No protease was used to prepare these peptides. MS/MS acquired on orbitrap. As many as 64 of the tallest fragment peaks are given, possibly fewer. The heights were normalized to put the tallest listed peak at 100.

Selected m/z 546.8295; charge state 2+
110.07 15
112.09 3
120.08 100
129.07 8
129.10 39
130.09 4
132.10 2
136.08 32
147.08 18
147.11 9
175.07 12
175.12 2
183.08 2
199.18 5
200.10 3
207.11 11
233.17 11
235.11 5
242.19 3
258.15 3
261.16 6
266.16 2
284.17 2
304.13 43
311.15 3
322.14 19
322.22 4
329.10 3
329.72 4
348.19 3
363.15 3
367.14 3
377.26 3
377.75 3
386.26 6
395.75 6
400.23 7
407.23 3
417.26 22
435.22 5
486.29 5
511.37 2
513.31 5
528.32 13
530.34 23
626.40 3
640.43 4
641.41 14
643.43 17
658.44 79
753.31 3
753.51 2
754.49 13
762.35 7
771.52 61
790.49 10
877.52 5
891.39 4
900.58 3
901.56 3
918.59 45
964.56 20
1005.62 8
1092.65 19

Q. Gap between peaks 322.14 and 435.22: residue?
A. The two peaks differ by 113.08; this matches leucine or isoleucine (L/I), residue mass 113.08.

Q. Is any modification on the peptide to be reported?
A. No, none to report.

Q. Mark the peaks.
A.
147.11: y1 +K
417.26: y3 +RN
658.44: y5 +IK
329.72: y5^2
771.52: y6 +L
386.26: y6^2
918.59: y7 +F
1005.62: y8 +S
175.07: b2 +SS
322.14: b3 +F
435.22: b4 +L
129.10: y1-H2O
130.09: y1-NH3
400.23: y3-NH3
528.32: y4-NH3
641.41: y5-NH3
754.49: y6-NH3
377.75: y6-NH3^2
901.56: y7-NH3
304.13: b3-H2O
147.08: a2
407.23: a4
1092.65: precursor
207.11: int SF-CO
233.17: int FL-CO
235.11: int SF
242.19: int IK
261.16: int FL
348.19: int SFL
511.37: int LIKR
112.09: R-NH3 immonium
120.08: F immonium

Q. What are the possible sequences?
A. SSFLIKRNK
Posterior probability: 98%
Competing matches: n/a

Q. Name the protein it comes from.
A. Large ribosomal subunit protein eL28 (RPL28, P46779), residues 14 to 22.

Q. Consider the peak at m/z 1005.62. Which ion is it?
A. m/z 1005.62 is y8: the last 8 residues (SFLIKRNK), charge 1+.

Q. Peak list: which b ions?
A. b2, b3 and b4.

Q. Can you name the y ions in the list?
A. y1, y3, y5, y6, y7 and y8.